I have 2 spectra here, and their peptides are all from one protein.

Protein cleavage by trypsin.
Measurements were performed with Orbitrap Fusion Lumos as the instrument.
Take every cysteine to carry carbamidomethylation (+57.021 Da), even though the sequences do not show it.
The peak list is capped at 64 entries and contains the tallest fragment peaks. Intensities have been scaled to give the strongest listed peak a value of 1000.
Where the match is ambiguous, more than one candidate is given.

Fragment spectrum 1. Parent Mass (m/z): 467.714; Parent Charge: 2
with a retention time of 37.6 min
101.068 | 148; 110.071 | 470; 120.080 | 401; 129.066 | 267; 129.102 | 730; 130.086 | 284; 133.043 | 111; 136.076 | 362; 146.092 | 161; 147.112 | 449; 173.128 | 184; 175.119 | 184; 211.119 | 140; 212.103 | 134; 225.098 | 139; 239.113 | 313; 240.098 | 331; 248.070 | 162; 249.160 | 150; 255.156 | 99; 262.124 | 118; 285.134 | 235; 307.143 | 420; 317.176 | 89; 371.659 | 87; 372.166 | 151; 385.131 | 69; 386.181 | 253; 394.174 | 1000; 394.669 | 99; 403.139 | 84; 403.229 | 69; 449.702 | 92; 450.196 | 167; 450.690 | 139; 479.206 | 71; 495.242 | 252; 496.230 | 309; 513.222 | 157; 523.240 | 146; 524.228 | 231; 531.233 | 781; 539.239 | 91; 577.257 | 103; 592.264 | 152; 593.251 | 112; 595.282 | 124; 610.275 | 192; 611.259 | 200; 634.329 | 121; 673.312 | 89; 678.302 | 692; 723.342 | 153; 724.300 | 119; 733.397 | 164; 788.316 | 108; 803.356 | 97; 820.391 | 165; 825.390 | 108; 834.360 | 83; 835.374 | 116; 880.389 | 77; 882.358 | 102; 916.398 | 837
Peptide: QQFHSCK
Match probability: 99%
Other contenders: none
Peak annotations: imm H = 110.071, imm F = 120.080, y1-H2O = 129.102, y1-NH3 = 130.086, imm C(cam) = 133.043, y1 = 147.112, internal HS = 225.098, b2-H2O = 239.113, b2-NH3 = 240.098, internal SC = 248.070, b4-H2O^2 = 262.124, internal FH = 285.134, y2 = 307.143, internal FHS = 372.166, internal HSC = 385.131, b3-H2O = 386.181, y3 = 394.174, y4-H2O = 513.222, b4-H2O = 523.240, b4-NH3 = 524.228, y4 = 531.233, b5-H2O = 610.275, b5-NH3 = 611.259, y5 = 678.302, b6 = 788.316

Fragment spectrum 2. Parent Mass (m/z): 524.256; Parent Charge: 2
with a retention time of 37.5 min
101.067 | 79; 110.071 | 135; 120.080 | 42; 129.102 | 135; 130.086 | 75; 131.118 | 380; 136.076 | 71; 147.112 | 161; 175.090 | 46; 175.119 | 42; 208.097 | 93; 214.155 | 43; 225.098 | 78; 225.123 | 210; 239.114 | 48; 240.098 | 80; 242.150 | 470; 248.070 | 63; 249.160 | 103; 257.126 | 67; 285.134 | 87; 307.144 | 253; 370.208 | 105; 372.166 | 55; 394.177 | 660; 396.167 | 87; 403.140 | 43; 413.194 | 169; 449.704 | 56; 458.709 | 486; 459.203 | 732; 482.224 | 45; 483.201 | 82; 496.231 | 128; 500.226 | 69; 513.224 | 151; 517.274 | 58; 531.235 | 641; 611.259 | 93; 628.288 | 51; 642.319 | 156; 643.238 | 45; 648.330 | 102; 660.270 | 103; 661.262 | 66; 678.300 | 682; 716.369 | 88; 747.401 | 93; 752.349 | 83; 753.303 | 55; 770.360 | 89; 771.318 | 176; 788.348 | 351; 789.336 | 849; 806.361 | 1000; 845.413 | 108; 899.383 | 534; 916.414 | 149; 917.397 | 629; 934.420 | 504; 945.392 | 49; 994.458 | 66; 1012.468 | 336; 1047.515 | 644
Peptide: IQQFHSCK
Match probability: 99%
Other contenders: none
Peak annotations: imm H = 110.071, imm F = 120.080, y1-H2O = 129.102, y1-NH3 = 130.086, y1 = 147.112, a2 = 214.155, internal HS = 225.098, b2-NH3 = 225.123, b2 = 242.150, internal SC = 248.070, internal QQ = 257.126, internal FH = 285.134, y2 = 307.144, b3 = 370.208, internal FHS = 372.166, y3 = 394.177, internal QFH = 413.194, y7-H2O^2 = 458.709, y7-NH3^2 = 459.203, internal QFHS = 500.226, y4-H2O = 513.224, b4 = 517.274, y4 = 531.235, y5 = 678.300, y6-H2O = 788.348, y6-NH3 = 789.336, y6 = 806.361, y7-H2O = 916.414, y7-NH3 = 917.397, y7 = 934.420

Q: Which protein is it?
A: DJ-1/PfpI domain-containing protein (g.25156, A0A1B6FG62, Cuerna arida).

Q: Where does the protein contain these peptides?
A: IQQFHSCK (46-53), QQFHSCK (47-53).

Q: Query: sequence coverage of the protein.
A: Of the 154 residues in the protein, the peptides cover 8, or 5%.